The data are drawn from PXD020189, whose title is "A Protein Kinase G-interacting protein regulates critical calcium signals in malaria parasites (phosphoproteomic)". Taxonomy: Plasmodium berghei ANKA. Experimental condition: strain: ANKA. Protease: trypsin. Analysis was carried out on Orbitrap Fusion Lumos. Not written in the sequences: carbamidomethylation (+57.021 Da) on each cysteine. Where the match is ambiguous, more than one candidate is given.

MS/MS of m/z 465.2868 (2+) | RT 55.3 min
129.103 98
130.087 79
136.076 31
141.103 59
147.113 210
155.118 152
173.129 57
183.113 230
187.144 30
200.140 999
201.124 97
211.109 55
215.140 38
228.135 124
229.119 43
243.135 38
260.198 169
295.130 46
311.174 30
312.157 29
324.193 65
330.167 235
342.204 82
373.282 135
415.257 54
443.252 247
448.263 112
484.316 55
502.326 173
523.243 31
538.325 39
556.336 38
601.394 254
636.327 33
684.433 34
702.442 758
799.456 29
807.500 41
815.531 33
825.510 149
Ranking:
  NLTVELIK [99%]
Mods: none; Elemental formula: C42H76N10O13; Calculated monoisotopic mass: 928.5593 Da; Precursor mass error: -0.3 ppm; Intensity explained: 84%; Protein's organism: Plasmodium berghei; Order not fixed by the main ion series: none
Matched peaks: 129.10 y1-H2O, 130.09 y1-NH3, 147.11 y1, 173.13 int(TV-CO), 183.11 int(TV-H2O), 187.14 int(LT-CO), 200.14 a2, 201.12 int(TV), 211.11 b2-NH3, 215.14 int(LT), 228.14 b2, 229.12 int(VE), 243.14 int(EL), 260.20 y2, 311.17 b3-H2O, 312.16 b3-NH3, 324.19 int(VEL-H2O), 330.17 int(TVE), 342.20 int(VEL), 373.28 y3, 443.25 int(LTVE), 484.32 y4-H2O, 502.33 y4, 601.39 y5, 684.43 y6-H2O, 702.44 y6, 815.53 y7